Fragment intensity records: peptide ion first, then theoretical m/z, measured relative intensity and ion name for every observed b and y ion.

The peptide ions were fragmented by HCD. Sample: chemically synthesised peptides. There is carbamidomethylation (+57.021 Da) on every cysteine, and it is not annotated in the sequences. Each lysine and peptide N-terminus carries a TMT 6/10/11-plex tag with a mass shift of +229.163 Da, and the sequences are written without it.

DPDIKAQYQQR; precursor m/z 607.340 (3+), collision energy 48
[
175.119[51%] <y1>,
303.178[10%] <y2>,
345.197[100%] <b1>,
431.236[5%] <y3>,
442.250[4%] <b2>,
514.313[23%] <b5²⁺>,
549.832[9%] <b6²⁺>,
557.277[49%] <b3>,
575.830[1%] <y7²⁺>,
594.299[6%] <y4>,
613.861[7%] <b7²⁺>,
632.372[6%] <y8²⁺>,
670.361[5%] <b4>,
722.358[4%] <y5>,
738.412[6%] <y10²⁺>,
793.395[9%] <y6>
]

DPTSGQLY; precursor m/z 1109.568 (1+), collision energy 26
[
345.197[76%] <b1>,
442.250[4%] <b2>,
543.298[22%] <b3>,
567.277[3%] <y5>,
630.330[26%] <b4>,
687.351[23%] <b5>,
765.378[61%] <y7>,
815.410[100%] <b6>,
928.494[94%] <b7>
]

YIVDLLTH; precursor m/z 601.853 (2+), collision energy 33
[
156.077[100%] <y1>,
257.124[52%] <y2>,
370.208[8%] <y3>,
393.234[8%] <b1>,
483.293[7%] <y4>,
506.318[9%] <b2>,
605.386[8%] <b3>,
720.413[54%] <b4>,
833.497[49%] <b5>,
946.581[34%] <b6>,
1047.629[19%] <b7>
]

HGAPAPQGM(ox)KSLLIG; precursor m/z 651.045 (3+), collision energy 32
[
189.123[9%] <y2>,
248.147[5%] <b3²⁺>,
296.674[8%] <b4²⁺>,
302.207[2%] <y3>,
332.192[27%] <b5²⁺>,
367.229[4%] <b1>,
380.719[9%] <b6²⁺>,
424.251[4%] <b2>,
444.748[18%] <b7²⁺>,
473.259[11%] <b8²⁺>,
495.288[42%] <b3>,
546.777[4%] <b9²⁺>,
592.340[4%] <b4>,
644.878[11%] <y10²⁺>,
663.378[100%] <b5>,
725.405[7%] <b10²⁺>,
728.923[2%] <y12²⁺>,
760.430[4%] <b6>,
768.922[7%] <b11²⁺>,
825.464[18%] <b12²⁺>,
859.581[1%] <y6>,
882.006[21%] <b13²⁺>,
888.489[5%] <b7>,
945.510[2%] <b8>,
1063.638[5%] <y8>,
1288.750[1%] <y10>
]

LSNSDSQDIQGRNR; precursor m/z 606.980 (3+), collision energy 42
[
175.119[45%] <y1>,
223.135[2%] <y3²⁺>,
251.646[6%] <y4²⁺>,
289.162[16%] <y2>,
315.675[10%] <y5²⁺>,
343.254[38%] <b1>,
372.217[100%] <y6²⁺>,
429.731[6%] <y7²⁺>,
430.286[24%] <b2>,
493.760[3%] <y8²⁺>,
502.284[8%] <y4>,
537.276[47%] <y9²⁺>,
544.329[29%] <b3>,
594.789[2%] <y10²⁺>,
630.343[6%] <y5>,
631.361[16%] <b4>,
638.305[2%] <y11²⁺>,
695.327[2%] <y12²⁺>,
738.843[7%] <y13²⁺>,
743.427[7%] <y6>,
746.388[47%] <b5>,
765.889[1%] <b12²⁺>,
822.911[6%] <b13²⁺>,
833.420[11%] <b6>,
858.454[2%] <y7>,
961.479[2%] <b7>,
1073.545[1%] <y9>,
1076.506[13%] <b8>
]

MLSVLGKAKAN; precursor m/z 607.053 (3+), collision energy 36
[
133.061[4%] <y1>,
361.211[98%] <b1>,
474.295[55%] <b2>,
495.329[9%] <y5²⁺>,
523.840[49%] <y6²⁺>,
561.327[48%] <b3>,
580.382[50%] <y7²⁺>,
594.383[40%] <b7²⁺>,
629.916[45%] <y8²⁺>,
632.393[44%] <y4>,
660.395[46%] <b4>,
673.432[63%] <y9²⁺>,
729.974[100%] <y10²⁺>,
773.479[35%] <b5>,
1046.672[11%] <y6>,
1159.756[8%] <y7>
]